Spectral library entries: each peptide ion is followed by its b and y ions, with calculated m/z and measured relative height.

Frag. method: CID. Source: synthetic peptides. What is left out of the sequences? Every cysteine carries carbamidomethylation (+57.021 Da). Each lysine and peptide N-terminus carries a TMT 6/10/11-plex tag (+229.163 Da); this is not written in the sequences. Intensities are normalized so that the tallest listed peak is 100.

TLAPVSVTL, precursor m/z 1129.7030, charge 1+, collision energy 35
331.218=6 (b1)|444.302=32 (b2)|515.339=100 (b3)|612.392=8 (b4)|615.371=15 (y6)|
686.408=5 (y7)|711.460=53 (b5)|798.492=64 (b6)|799.492=3 (y8)|897.561=94 (b7)|
998.608=70 (b8)

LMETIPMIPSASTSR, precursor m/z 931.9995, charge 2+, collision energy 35
343.254=9 (b1)|474.295=6 (b2)|475.242=1 (y9++)|603.337=20 (b3)|704.385=33 (b4)|
705.353=31 (y7)|817.469=51 (b5)|818.437=16 (y8)|914.522=7 (b6)|949.477=2 (y9)|
1045.562=11 (b7)|1046.530=100 (y10)|1158.646=16 (b8)|1159.614=17 (y11)|1260.662=17 (y12)|
1389.704=9 (y13)|1520.745=14 (y14)|1688.880=2 (b14)

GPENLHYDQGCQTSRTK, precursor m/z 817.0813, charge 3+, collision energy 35
287.192=2 (b1)|376.276=4 (y1)|439.240=5 (b6++)|475.285=1 (y6++)|477.323=5 (y2)|
513.287=7 (b3)|520.772=2 (b7++)|555.300=1 (y7++)|578.285=7 (b8++)|583.811=2 (y8++)|
627.330=11 (b4)|633.424=1 (y3)|642.315=4 (b9++)|647.840=100 (y9++)|670.825=4 (b10++)|
705.354=4 (y10++)|720.457=2 (y4)|740.414=15 (b5)|750.841=2 (b11++)|786.885=21 (y11++)|
821.504=1 (y5)|855.415=13 (y12++)|877.473=8 (b6)|911.957=6 (y13++)|949.563=1 (y6)|
968.978=6 (y14++)|986.960=3 (b15++)|1037.484=3 (b16++)|1040.536=4 (b7)|1082.026=12 (y16++)|
1109.594=2 (y7)|1155.563=37 (b8)|1166.615=3 (y8)|1294.673=5 (y9)|1409.700=3 (y10)|
1572.764=2 (y11)

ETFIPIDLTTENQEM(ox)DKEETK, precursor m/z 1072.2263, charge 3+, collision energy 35
359.213=7 (b1)|376.276=8 (y1)|460.260=4 (b2)|477.323=14 (y2)|546.837=36 (y5++)|
604.350=3 (y6++)|606.366=10 (y3)|607.329=35 (b3)|677.868=6 (y7++)|720.413=69 (b4)|
735.409=7 (y4)|742.389=3 (y8++)|817.466=3 (b5)|863.440=11 (y10++)|927.961=8 (y11++)|
978.485=17 (y12++)|1029.009=14 (y13++)|1045.577=94 (b7)|1085.551=10 (y14++)|1092.667=7 (y5)|
1143.065=11 (y15++)|1158.661=3 (b8)|1199.607=7 (y16++)|1207.693=10 (y6)|1240.635=17 (b17++)|
1248.133=100 (y17++)|1259.708=4 (b9)|1304.675=7 (y18++)|1305.156=32 (b18++)|1354.729=7 (y7)|
1360.756=3 (b10)|1369.678=19 (b19++)|1378.209=3 (y19++)|1420.202=4 (b20++)|1428.733=40 (y20++)|
1483.771=3 (y8)|1489.799=11 (b11)|1603.842=8 (b12)|1725.873=3 (y10)|1731.900=3 (b13)|
1854.916=1 (y11)|1860.943=4 (b14)

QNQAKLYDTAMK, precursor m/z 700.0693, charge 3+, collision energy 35
358.229=6 (b1)|376.276=11 (y1)|472.272=4 (b2)|507.316=13 (y2)|514.816=20 (b5++)|
535.791=30 (y7++)|571.358=30 (b6++)|578.353=11 (y3)|600.330=7 (b3)|652.890=29 (b7++)|
671.367=9 (b4)|679.401=99 (y4)|710.403=100 (b8++)|714.420=4 (y8++)|749.939=6 (y9++)|
760.927=16 (b9++)|794.428=16 (y5)|796.446=19 (b10++)|813.968=5 (y10++)|861.966=13 (b11++)|
870.990=25 (y11++)|957.491=14 (y6)|1028.625=1 (b5)|1070.575=10 (y7)|1419.800=1 (b8)

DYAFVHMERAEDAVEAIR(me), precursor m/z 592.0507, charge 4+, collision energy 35
189.135=4 (y1)|301.187=2 (y5++)|302.219=2 (y2)|345.197=4 (b1)|373.256=14 (y3)|
460.231=3 (b9+++)|481.750=20 (b6++)|483.910=5 (b10+++)|502.298=35 (y4)|508.260=7 (b2)|
514.256=84 (y13+++)|526.924=13 (b11+++)|547.271=20 (b7++)|565.266=92 (b12+++)|572.309=7 (y10++)|
579.298=22 (b3)|596.302=2 (y15+++)|601.367=10 (y5)|611.792=3 (b8++)|619.981=4 (y16+++)|
621.968=15 (b14+++)|636.831=26 (y11++)|664.982=15 (b15+++)|672.404=27 (y6)|674.335=8 (y17+++)|
702.351=100 (y12++)|725.361=4 (b10++)|726.366=48 (b4)|770.880=98 (y13++)|787.431=5 (y7)|
789.882=3 (b11++)|820.415=14 (y14++)|825.434=47 (b5)|847.396=16 (b12++)|882.914=42 (b13++)|
893.949=3 (y15++)|916.473=1 (y8)|932.448=9 (b14++)|987.511=1 (y9)|996.970=1 (b15++)|
1032.488=5 (b16++)

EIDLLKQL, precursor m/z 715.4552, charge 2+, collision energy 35
359.213=24 (b1)|472.297=12 (b2)|536.352=1 (y7++)|585.879=79 (b6++)|587.324=100 (b3)|
617.418=23 (y3)|649.908=56 (b7++)|700.408=18 (b4)|730.502=16 (y4)|813.492=19 (b5)|
843.586=73 (y5)|958.613=22 (y6)|1071.698=20 (y7)|1170.750=2 (b6)

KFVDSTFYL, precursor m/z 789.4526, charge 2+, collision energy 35
295.165=2 (y2)|474.800=49 (b4++)|518.316=5 (b5++)|568.839=36 (b6++)|587.428=4 (b1)|
642.374=76 (b7++)|723.905=100 (b8++)|734.497=2 (b2)|833.565=3 (b3)|948.592=6 (b4)|
1035.624=2 (b5)|1136.672=5 (b6)|1283.740=6 (b7)